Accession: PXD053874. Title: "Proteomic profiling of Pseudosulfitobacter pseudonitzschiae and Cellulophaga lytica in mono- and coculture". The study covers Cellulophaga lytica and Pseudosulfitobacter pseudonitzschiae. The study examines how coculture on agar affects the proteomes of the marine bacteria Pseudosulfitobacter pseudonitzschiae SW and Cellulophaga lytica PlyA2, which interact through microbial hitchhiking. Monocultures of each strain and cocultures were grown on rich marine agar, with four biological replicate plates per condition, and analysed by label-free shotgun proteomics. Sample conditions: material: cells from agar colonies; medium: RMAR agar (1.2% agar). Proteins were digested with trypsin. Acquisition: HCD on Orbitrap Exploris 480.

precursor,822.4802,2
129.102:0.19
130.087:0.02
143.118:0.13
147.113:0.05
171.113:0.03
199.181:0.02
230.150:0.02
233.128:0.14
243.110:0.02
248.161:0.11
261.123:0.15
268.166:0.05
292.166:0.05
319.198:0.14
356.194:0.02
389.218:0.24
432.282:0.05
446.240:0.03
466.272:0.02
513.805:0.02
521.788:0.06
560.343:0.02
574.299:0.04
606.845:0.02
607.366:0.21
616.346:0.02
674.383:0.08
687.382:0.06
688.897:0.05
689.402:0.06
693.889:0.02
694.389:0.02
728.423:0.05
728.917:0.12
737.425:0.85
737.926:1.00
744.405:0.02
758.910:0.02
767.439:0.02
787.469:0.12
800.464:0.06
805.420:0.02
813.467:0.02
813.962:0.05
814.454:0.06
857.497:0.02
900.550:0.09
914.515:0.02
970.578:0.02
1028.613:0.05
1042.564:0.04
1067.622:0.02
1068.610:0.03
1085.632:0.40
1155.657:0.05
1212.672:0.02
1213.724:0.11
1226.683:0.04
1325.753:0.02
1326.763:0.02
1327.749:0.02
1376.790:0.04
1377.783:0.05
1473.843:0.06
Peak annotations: 147.113 is y1, 248.161 is y2, 319.198 is y3, 432.282 is y4, 560.343 is y5, 674.383 is y6, 787.469 is y7, 900.550 is y8, 1028.613 is y9, 1085.632 is y10, 1213.724 is y11, 607.366 is y11++, 1376.790 is y12, 688.897 is y12++, 1473.843 is y13, 737.425 is y13++, 171.113 is b2, 268.166 is b3, 616.346 is b6, 744.405 is b7, 857.497 is b8, 970.578 is b9, 1212.672 is b11, 606.845 is b11++, 1325.753 is b12, 129.102 is y1-H2O, 130.087 is y1-NH3, 230.150 is y2-H2O, 1067.622 is y10-H2O, 1068.610 is y10-NH3, 728.423 is y13-H2O++, 728.917 is y13-NH3++, 143.118 is a2, 813.467 is p-H2O++, 813.962 is p-NH3++, 233.128 is internal PY-CO, 243.110 is internal NQ, 261.123 is internal PY, 292.166 is internal YK, 356.194 is internal LNQ, 389.218 is internal PYK, 446.240 is internal PYKG, 574.299 is internal PYKGQ, 687.382 is internal PYKGQI, 689.402 is y12++ M+1, 737.926 is y13++ M+1, 1326.763 is b12 M+1, 1377.783 is y12 M+1
Top hit: GIPYKGQILNQIATK, secure
Formula: C75H126N20O21; Calculated monoisotopic mass: 1642.9406 Da; Error: +3.2 ppm; Explained intensity: 91%; Bond coverage: 13 of 14; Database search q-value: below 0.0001; Source protein: Phosphoribosylaminoimidazole-succinocarboxamide synthase (purC, F0REJ8); Organism: Cellulophaga lytica; Order not shown by the fragments: G1-I2